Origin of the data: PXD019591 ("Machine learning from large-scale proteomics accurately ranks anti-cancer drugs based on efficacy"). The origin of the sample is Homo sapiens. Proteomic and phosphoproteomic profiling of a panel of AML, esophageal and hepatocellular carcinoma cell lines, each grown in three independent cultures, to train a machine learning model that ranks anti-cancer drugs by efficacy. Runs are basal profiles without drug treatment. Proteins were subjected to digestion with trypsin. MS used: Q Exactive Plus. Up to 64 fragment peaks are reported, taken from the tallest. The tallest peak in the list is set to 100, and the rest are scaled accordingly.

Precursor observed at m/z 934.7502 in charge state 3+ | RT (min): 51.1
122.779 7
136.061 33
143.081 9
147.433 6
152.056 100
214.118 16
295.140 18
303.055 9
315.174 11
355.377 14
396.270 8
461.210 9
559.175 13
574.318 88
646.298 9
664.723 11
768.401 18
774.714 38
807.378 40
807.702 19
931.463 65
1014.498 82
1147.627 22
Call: AAAAPGAS[+79.9663]PS[+79.9663]PGGDAAWSEAGPGPRPLAR
Match confidence: uncertain
Competing matches: none close
Observed mass: 2801.229 Da
Identified fragments: 1014.498 y21-H3PO4 2+, 931.463 y19 2+, 768.401 y15 2+, 214.118 b3, 143.081 b2